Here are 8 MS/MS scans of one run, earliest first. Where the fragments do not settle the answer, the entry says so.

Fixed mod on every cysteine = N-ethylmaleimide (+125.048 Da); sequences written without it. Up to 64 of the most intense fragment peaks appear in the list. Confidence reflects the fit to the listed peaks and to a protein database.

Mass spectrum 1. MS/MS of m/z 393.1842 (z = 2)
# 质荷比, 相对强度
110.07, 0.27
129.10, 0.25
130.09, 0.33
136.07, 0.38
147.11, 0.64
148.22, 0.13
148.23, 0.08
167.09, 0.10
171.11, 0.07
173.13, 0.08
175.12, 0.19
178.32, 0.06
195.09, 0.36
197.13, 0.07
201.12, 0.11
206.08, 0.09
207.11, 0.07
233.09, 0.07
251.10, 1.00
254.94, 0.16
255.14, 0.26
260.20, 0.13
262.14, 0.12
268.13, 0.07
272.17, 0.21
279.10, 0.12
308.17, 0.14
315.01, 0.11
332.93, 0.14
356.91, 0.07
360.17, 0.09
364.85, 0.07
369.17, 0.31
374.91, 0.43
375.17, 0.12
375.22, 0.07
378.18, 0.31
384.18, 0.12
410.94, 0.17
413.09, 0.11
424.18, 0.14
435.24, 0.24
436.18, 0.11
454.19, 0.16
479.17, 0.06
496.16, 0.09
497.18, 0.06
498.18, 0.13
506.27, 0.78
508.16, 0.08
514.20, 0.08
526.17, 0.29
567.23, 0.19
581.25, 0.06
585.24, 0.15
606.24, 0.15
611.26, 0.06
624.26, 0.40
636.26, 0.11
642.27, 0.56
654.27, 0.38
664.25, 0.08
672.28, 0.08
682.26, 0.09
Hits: {"ISADDIK with an aluminium ion in place of three protons (+23.958 Da) (unlocalised)": "90%"}
Explained peaks: y1-H2O at 129.10, y1-NH3 at 130.09, y1 at 147.11, a2 at 173.13, b2 at 201.12, y2 at 260.20, y3 at 375.22, p-H2O(2+) at 384.18, internal SAD[Cation:Al]D at 413.09, y4-NH3 at 497.18, a5 at 498.18, b5-H2O at 508.16, y4 at 514.20, b5 at 526.17, y5-H2O at 567.23, y5 at 585.24, y6-H2O at 654.27, y6 at 672.28

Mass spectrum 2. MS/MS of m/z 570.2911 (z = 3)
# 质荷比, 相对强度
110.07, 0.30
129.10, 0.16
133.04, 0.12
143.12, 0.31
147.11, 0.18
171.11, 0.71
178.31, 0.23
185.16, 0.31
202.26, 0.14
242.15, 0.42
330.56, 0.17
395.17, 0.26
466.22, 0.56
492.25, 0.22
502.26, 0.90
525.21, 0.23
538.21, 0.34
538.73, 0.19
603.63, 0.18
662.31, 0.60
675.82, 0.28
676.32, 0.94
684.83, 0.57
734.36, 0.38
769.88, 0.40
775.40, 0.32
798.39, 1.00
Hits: {"LGAVQEGAHAIN[Deamidated]GSQQK": "75%", "LGAVQEGAHAINGSQQ[Deamidated]K": "15%", "LGAVQEGAHAINGSQ[Deamidated]QK": "5%"}
Source protein: Proteophosphoglycan ppg4 (FGENESH: predicted gene_17.181, A0A0K3CRV9)
Location: 221-237
Organism: Rhodotorula toruloides
Explained peaks (first sequence): imm H at 110.07, y1-H2O at 129.10, a2 at 143.12, y1 at 147.11, b2 at 171.11, b3 at 242.15, internal EGAH at 395.17, y9(2+) at 492.25, y6 at 662.31, y13-H2O(2+) at 675.82, y13-NH3(2+) at 676.32, y13(2+) at 684.83, y14(2+) at 734.36, y15(2+) at 769.88, y7 at 775.40, y16(2+) at 798.39

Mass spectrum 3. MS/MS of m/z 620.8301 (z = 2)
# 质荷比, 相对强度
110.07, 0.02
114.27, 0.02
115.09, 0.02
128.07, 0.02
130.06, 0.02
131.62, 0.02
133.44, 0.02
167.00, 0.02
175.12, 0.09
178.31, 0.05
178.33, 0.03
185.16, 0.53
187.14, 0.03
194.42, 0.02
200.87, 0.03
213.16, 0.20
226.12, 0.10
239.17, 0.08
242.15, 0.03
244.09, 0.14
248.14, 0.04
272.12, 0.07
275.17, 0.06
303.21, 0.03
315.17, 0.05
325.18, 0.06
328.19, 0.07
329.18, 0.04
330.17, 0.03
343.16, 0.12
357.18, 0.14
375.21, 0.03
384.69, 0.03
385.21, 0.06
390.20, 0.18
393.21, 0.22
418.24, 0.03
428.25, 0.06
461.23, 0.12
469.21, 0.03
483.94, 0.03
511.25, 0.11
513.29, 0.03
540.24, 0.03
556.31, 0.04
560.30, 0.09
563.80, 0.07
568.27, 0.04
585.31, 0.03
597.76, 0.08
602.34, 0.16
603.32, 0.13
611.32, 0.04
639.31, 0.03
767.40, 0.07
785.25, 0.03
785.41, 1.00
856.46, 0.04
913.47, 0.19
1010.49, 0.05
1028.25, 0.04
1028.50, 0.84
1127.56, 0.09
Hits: {"IVDGAPQVAN[Deamidated]GAK": "99%"}
Source protein: Putative ribosomal protein (FGENESH: predicted gene_10.2, A0A0K3CI39)
Location: 776-788
Organism: Rhodotorula toruloides
Explained peaks: a2 at 185.16, b2 at 213.16, internal PQ at 226.12, internal DGA at 244.09, internal VDG at 272.12, y3 at 275.17, internal PQV at 325.18, b3 at 328.19, internal VDGA at 343.16, y8-NH3(2+) at 384.69, b4 at 385.21, y4 at 390.20, y8(2+) at 393.21, y5 at 461.23, internal PQVAN[Deamidated] at 511.25, y6 at 560.30, internal PQVAN[Deamidated]G at 568.27, y8 at 785.41, y9 at 856.46, y10 at 913.47, y11-H2O at 1010.49, y11 at 1028.50, y12 at 1127.56

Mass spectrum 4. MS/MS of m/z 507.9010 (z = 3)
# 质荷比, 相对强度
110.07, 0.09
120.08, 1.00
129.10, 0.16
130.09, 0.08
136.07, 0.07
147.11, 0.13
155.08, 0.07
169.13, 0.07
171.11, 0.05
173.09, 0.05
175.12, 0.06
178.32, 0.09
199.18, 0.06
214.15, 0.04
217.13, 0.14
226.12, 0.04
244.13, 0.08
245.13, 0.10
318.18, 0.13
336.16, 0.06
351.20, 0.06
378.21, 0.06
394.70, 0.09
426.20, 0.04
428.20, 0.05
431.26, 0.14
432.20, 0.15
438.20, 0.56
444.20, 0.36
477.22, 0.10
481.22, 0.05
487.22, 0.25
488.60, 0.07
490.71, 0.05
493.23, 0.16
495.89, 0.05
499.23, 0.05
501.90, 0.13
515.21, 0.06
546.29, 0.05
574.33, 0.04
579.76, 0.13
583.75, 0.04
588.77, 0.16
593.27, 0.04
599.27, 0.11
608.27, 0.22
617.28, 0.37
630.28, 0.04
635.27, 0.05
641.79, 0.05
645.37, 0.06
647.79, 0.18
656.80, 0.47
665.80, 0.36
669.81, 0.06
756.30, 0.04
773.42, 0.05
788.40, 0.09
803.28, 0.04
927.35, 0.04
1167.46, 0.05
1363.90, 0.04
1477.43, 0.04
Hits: {"FPTPVSHGEDLGNK + an aluminium ion in place of three protons (+23.958 Da) (site open)": "90%"}
Explained peaks: imm H at 110.07, imm F at 120.08, y1-H2O at 129.10, y1-NH3 at 130.09, y1 at 147.11, a2 at 217.13, y2-NH3 at 244.13, b2 at 245.13, y3 at 318.18, y4 at 431.26, y9(2+) at 490.71, p-H2O(3+) at 501.90, y5 at 546.29, y11-H2O(2+) at 579.76, y11(2+) at 588.77, y12-H2O(2+) at 630.28, y7 at 756.30

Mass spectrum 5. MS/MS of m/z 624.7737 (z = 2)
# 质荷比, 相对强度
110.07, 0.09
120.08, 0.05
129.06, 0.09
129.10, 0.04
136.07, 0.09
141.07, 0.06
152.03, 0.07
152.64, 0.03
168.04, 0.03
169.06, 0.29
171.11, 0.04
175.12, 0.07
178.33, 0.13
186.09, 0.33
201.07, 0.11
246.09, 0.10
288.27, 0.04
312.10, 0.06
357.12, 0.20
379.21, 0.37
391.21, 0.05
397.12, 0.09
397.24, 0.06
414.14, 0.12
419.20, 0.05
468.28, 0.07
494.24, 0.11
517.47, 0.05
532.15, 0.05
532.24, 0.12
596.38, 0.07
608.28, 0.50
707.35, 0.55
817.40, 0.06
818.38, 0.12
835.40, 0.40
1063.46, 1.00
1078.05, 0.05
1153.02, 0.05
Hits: {"GQCQVNN[Deamidated]GFR": "99%"}
Explained peaks: imm F at 120.08, b2-NH3 at 169.06, y1 at 175.12, b2 at 186.09, internal QC at 357.12, y3 at 379.21, b3-NH3 at 397.12, b3 at 414.14, y4 at 494.24, y8(2+) at 532.24, y5 at 608.28, y6 at 707.35, y7-NH3 at 818.38, y7 at 835.40, y8 at 1063.46

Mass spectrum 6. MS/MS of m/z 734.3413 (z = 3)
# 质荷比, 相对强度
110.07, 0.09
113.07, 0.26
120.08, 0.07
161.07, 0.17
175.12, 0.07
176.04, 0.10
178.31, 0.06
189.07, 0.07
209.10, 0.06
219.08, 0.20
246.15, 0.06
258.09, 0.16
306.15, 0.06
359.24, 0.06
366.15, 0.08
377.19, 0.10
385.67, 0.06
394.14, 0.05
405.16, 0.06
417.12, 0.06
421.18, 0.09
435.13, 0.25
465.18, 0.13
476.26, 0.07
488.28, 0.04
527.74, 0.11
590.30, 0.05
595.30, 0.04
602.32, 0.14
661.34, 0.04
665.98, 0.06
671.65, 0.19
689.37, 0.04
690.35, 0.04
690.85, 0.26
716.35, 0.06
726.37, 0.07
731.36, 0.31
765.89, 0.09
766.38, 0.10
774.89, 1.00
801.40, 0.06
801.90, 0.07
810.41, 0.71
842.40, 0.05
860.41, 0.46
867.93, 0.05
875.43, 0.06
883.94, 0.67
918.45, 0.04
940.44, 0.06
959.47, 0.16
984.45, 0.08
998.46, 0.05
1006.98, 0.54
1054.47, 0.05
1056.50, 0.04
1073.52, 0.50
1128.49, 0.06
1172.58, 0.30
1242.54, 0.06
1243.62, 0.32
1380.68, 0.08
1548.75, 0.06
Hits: {"GM[Oxidation]CFAPAHAVNVEENEIAR as its M+2 isotope": "99%"}
Explained peaks: imm H at 110.07, imm F at 120.08, y1 at 175.12, internal AH at 209.10, y2 at 246.15, internal PAH at 306.15, y3 at 359.24, internal APAH at 377.19, internal PAHAV at 476.26, y4 at 488.28, internal PAHAVN at 590.30, y5 at 602.32, y12(2+) at 690.85, y13(2+) at 726.37, y6 at 731.36, y14-H2O(2+) at 765.89, y14-NH3(2+) at 766.38, y14(2+) at 774.89, y15-H2O(2+) at 801.40, y15-NH3(2+) at 801.90, y15(2+) at 810.41, y7-H2O at 842.40, y7 at 860.41, y16-NH3(2+) at 875.43, y16(2+) at 883.94, y8 at 959.47, y9-NH3 at 1056.50, y9 at 1073.52, y10 at 1172.58, y11 at 1243.62, y12 at 1380.68

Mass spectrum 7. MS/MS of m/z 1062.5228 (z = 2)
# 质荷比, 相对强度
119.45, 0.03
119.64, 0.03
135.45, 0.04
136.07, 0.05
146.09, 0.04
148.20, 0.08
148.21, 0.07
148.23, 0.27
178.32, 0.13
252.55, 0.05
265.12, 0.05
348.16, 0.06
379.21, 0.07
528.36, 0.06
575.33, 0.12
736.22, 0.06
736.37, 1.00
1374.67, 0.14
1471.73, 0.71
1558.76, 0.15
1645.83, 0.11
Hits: {"LTYTSSPPSEQIMNPVGFR": "90%"}
Explained peaks: imm Y at 136.07, internal TY at 265.12, y3 at 379.21, y5 at 575.33, y13(2+) at 736.37, y12 at 1374.67, y13 at 1471.73, y14 at 1558.76

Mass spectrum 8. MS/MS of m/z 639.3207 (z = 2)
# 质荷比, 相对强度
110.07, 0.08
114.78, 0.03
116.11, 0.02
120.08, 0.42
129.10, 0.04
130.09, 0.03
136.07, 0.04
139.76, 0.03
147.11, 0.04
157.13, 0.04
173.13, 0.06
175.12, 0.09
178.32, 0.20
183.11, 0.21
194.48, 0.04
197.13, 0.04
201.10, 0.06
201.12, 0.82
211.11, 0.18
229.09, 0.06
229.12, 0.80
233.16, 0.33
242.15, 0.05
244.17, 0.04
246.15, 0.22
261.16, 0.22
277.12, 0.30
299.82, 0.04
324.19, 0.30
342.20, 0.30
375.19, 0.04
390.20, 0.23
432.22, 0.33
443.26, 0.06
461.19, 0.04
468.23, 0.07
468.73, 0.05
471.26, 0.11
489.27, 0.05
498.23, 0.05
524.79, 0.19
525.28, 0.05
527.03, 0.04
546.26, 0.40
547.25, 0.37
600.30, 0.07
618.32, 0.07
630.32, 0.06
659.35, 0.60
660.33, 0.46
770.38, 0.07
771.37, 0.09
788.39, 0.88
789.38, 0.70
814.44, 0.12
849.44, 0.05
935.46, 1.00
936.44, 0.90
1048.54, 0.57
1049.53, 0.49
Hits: {"EVLFELN[Deamidated]GEAR": "98%"}
Explained peaks: imm F at 120.08, y1 at 175.12, a2 at 201.12, b2-H2O at 211.11, b2 at 229.12, internal LF-CO at 233.16, y2 at 246.15, internal LF at 261.16, internal FE at 277.12, b3-H2O at 324.19, b3 at 342.20, internal LFE at 390.20, y4 at 432.22, y8(2+) at 468.73, b4-H2O at 471.26, b4 at 489.27, y5 at 547.25, b5-H2O at 600.30, b5 at 618.32, p-H2O(2+) at 630.32, y6 at 660.33, y7-H2O at 771.37, y7 at 789.38, y8 at 936.44, y9 at 1049.53

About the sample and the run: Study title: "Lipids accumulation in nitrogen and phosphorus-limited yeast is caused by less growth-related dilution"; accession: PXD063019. Species listed for the study: Yarrowia lipolytica and Rhodotorula toruloides. The study tests whether lipid accumulation in nitrogen- or phosphorus-limited oleaginous yeasts comes from higher lipid biosynthetic flux or from less dilution by growth, using 13C-glucose tracing and quantitative proteomics in Rhodotorula toruloides and Yarrowia lipolytica. These runs are label-free, absolute-quantification proteomics of R. toruloides lysate spiked with the UPS2 standard and fractionated by reverse-phase HPLC. The sample: strain: IFO0880; material: cells; method: label-free data-dependent acquisition, Orbitrap Fusion Lumos. Proteolysis: trypsin. Which fragmentation method? HCD.